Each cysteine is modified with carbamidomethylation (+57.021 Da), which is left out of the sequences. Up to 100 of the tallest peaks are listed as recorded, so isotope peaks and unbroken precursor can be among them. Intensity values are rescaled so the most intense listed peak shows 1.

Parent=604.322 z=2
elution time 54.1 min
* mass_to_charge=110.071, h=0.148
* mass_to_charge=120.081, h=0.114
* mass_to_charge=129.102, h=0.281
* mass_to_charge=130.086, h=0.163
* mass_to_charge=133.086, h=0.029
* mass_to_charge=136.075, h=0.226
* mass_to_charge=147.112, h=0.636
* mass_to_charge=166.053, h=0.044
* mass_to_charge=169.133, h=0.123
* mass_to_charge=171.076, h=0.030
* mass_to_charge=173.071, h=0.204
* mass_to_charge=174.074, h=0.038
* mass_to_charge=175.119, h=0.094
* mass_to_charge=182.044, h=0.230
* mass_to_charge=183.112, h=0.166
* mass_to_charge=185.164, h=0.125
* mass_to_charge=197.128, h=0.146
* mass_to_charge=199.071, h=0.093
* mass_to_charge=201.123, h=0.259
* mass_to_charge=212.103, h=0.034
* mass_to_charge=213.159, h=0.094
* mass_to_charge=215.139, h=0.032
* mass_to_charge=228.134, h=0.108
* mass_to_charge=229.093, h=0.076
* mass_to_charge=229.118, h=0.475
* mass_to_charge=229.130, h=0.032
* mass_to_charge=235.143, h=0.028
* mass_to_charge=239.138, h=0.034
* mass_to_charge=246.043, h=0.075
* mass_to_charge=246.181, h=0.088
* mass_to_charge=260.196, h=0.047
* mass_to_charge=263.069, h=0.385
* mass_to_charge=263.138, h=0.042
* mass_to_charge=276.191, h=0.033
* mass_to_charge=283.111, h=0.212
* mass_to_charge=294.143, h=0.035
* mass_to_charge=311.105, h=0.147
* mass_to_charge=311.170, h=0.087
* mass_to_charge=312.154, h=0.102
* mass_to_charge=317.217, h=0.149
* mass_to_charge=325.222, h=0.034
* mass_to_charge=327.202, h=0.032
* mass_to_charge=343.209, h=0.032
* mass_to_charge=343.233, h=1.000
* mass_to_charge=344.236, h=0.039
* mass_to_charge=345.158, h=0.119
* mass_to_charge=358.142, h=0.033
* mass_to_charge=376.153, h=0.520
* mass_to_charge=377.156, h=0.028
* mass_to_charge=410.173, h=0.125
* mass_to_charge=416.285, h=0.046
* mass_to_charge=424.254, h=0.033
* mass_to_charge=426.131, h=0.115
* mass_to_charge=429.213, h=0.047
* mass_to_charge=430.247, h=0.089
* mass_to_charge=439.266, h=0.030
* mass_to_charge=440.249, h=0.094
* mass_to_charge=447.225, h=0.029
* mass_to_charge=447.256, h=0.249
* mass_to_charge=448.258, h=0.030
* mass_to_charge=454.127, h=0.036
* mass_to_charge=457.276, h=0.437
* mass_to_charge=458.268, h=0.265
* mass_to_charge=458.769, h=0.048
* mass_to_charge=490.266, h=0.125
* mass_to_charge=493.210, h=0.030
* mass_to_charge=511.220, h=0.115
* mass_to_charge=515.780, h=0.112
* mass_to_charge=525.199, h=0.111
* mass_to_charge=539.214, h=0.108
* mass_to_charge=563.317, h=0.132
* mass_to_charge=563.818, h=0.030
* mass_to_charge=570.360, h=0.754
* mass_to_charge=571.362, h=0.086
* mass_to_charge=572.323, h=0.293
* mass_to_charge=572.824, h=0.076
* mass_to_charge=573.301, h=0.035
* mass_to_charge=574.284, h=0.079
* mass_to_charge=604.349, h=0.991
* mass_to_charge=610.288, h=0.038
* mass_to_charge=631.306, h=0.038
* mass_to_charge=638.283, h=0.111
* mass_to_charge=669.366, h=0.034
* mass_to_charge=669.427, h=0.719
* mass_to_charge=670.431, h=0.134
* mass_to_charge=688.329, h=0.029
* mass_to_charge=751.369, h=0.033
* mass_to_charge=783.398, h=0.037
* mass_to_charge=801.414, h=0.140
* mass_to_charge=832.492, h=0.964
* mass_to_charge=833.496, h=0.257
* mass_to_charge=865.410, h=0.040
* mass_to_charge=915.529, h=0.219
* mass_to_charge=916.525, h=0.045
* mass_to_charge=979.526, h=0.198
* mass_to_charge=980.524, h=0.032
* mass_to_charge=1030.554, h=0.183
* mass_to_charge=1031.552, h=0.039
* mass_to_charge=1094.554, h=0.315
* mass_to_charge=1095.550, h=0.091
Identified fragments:
- 129.10: y1-H2O
- 130.09: y1-NH3
- 136.08: immonium Y
- 147.11: y1
- 169.13: PV-CO internal
- 185.16: VL-CO internal
- 197.13: PV internal
- 201.12: a2
- 212.10: NP internal
- 213.16: VL internal
- 228.13: LN internal
- 229.12: b2
- 235.14: YV-CO internal
- 246.18: y2
- 263.07: DM(ox) internal
- 263.14: YV internal
- 283.11: M(ox)Y-CO internal
- 311.11: M(ox)Y internal
- 311.17: NPV internal
- 312.15: b3-CH4SO
- 325.22: y3-H2O
- 327.20: VLN internal
- 343.23: y3
- 344.24: y3 13C
- 358.14: b3-H2O
- 376.15: b3
- 377.16: b3 13C
- 410.17: M(ox)YV internal
- 424.25: VLNP internal
- 426.13: DM(ox)Y internal
- 439.27: y4-H2O
- 440.25: y4-NH3
- 457.28: y4
- 458.27: y8-CH4SO²⁺
- 458.77: y8-CH4SO²⁺ 13C
- 490.27: y8²⁺
- 511.22: a4
- 525.20: DM(ox)YV internal
- 539.21: b4
- 570.36: y5
- 571.36: y5 13C
- 572.32: parent-CH4SO²⁺
- 572.82: parent-CH4SO²⁺ 13C
- 574.28: b5-CH4SO
- 610.29: a5
- 638.28: b5
- 669.43: y6
- 670.43: y6 13C
- 751.37: b6
- 801.41: b7-CH4SO
- 832.49: y7
- 833.50: y7 13C
- 865.41: b7
- 915.53: y8-CH4SO
- 916.53: y8-CH4SO 13C
- 979.53: y8
- 980.52: y8 13C
- 1030.55: y9-CH4SO
- 1031.55: y9-CH4SO 13C
- 1094.55: y9
- 1095.55: y9 13C
Suggested sequence: LDM(ox)YVLNPVK
Confidence: 99%
Modified residues: oxidation on M3 | Chemical formula: C55H90N12O16S | Monoisotopic mass: 1206.6318 Da | Backbone bonds with an ion: 9 of 9 | Source protein: Microtubule-associated protein 1A (Map1a, Q9QYR6) | Position in protein: 198-207 | Measured neutral mass: 1206.629 Da | Residues the ladder does not order: none

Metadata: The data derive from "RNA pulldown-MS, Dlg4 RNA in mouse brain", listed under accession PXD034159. The sample derives from Mus musculus. Sample conditions: material: brain lysate; extract: RNA pulldown eluate (biotin elution). The digestion used trypsin. The data come from Q Exactive HF.